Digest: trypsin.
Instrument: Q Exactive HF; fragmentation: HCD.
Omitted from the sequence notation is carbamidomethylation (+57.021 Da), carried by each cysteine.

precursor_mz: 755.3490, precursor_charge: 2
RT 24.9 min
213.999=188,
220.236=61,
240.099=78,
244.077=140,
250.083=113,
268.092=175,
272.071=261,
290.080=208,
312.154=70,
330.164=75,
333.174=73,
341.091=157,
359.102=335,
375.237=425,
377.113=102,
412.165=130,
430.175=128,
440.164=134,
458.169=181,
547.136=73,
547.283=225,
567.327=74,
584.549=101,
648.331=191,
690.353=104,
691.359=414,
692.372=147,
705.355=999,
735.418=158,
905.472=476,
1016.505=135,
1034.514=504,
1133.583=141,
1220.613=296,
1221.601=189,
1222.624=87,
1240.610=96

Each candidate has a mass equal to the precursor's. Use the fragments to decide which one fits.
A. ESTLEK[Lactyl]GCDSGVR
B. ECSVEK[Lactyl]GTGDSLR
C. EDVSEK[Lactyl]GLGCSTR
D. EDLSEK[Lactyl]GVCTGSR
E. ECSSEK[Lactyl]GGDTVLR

B

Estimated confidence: very likely
Fragment matches: {"375.237": "y3", "547.283": "y5", "648.331": "y6", "705.355": "y7", "905.472": "y8", "1034.514": "y9", "1133.583": "y10", "1220.613": "y11", "290.080": "b2", "377.113": "b3", "1016.505": "y9-H2O", "272.071": "b2-H2O", "359.102": "b3-H2O", "458.169": "b4-H2O", "312.154": "internal EK[Lactyl]-H2O", "330.164": "internal EK[Lactyl]"}